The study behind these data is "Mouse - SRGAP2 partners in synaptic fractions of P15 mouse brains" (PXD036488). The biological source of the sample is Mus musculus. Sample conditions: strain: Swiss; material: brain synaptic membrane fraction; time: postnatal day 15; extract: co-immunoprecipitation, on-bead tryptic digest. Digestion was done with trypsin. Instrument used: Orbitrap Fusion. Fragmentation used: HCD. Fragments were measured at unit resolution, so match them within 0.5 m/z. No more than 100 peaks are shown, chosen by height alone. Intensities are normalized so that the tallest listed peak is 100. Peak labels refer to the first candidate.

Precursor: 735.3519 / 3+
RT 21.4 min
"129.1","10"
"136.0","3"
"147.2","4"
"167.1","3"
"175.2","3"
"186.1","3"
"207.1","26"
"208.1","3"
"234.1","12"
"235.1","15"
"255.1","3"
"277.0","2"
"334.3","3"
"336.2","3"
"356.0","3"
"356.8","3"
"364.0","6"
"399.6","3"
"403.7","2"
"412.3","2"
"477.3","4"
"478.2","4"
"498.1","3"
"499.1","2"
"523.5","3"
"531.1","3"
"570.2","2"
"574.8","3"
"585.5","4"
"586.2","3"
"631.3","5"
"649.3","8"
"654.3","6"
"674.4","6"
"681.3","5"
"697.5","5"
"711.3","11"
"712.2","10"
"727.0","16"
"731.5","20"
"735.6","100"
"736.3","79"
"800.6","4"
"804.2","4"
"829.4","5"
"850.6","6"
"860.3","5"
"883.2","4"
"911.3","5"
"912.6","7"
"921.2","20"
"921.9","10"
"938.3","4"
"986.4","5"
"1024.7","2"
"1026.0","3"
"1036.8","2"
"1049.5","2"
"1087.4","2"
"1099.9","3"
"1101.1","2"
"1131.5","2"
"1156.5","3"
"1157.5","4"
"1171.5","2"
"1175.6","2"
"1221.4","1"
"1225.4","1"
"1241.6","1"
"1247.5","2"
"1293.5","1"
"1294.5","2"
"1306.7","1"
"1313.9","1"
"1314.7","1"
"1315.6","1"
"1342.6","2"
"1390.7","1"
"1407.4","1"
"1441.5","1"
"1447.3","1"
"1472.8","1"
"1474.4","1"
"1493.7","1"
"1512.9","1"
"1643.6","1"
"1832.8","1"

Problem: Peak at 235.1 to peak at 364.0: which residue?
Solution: It works out to 128.9, which fits glutamate (E) (residue mass 129.0).

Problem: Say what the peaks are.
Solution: 147.2 y1 | 234.1 y2 | 175.2 y3++ | 477.3 y4 | 711.3 y6 | 356.0 y6++ | 399.6 y7++ | 911.3 y8 | 1156.5 y11 | 1342.6 y13 | 800.6 y15++ | 829.4 y16++ | 921.2 y18++ | 235.1 b2 | 364.0 b3 | 1293.5 b13 | 1493.7 b15 | 986.4 b19++ | 129.1 y1-H2O | 1087.4 b11-H2O | 1175.6 b12-NH3 | 207.1 a2 | 336.2 a3

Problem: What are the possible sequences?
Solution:
* SFEPSGKESVGSTLSPHQDSK - high, 99%

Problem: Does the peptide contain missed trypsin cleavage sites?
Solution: The sequence shows 1: after K7.